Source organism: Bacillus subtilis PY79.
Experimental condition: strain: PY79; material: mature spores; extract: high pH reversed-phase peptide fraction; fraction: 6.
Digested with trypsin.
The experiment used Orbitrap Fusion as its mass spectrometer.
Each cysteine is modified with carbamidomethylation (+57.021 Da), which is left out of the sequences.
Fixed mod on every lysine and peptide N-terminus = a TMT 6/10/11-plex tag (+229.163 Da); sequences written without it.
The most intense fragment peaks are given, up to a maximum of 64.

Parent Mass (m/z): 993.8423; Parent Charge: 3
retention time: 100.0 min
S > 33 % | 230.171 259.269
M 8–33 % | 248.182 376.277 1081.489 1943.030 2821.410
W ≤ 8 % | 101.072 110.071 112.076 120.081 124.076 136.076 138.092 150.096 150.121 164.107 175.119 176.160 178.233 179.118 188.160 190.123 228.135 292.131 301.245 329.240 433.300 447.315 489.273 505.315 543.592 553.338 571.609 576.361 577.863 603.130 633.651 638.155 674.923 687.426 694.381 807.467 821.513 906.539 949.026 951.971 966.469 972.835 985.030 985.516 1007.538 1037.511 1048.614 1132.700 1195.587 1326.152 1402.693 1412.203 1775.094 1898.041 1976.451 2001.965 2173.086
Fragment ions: y1+ 376.277 | y2+ 447.315 | y4+ 694.381 | y5+ 807.467 | y6+ 906.539 | y8+ 1048.614 | y18++ 1007.538 | y21++ 1195.587 | y23++ 1326.152 | b1+ 329.240 | b2+ 489.273 | b6+ 966.469 | b19+ 2173.086 | a1+ 301.245 | imm(Q) 101.072 | imm(F) 120.081 | whole tag 230.171
Putative peptide: VCTFNDDIQGTGAVSLAAVLSCAK plus an aluminium ion in place of three protons (+23.958 Da), site not determined - 40% or anything else - 60%